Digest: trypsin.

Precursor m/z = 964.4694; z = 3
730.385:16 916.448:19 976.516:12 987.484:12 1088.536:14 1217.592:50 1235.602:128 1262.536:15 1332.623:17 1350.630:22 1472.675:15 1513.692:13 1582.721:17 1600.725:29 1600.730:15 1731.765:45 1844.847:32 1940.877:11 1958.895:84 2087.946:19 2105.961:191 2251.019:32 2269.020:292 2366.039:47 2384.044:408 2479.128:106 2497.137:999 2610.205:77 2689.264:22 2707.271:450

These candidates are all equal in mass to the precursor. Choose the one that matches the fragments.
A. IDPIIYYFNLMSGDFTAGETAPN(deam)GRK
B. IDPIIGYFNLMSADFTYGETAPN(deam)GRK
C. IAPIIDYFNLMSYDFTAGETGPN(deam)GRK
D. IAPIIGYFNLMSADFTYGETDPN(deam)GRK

Result: C, IAPIIDYFNLMSYDFTAGETGPN(deam)GRK. The matched b and y ions number 0 for A, 0 for B, 17 for C and 4 for D.

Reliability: high, 90%
Fragment annotation: 730.385 (y7); 916.448 (y9); 987.484 (y10); 1088.536 (y11); 1217.592 (y12-18); 1235.602 (y12); 1332.623 (y13-18); 1350.630 (y13); 1513.692 (y14); 1582.721 (y15-18); 1600.725 (y15); 1731.765 (y16); 1844.847 (y17); 1940.877 (y18-18); 1958.895 (y18); 2087.946 (y19-18); 2105.961 (y19); 2251.019 (y20-18); 2269.020 (y20); 2366.039 (y21-18); 2384.044 (y21); 2479.128 (y22-18); 2497.137 (y22); 2610.205 (y23); 2689.264 (y24-18); 2707.271 (y24)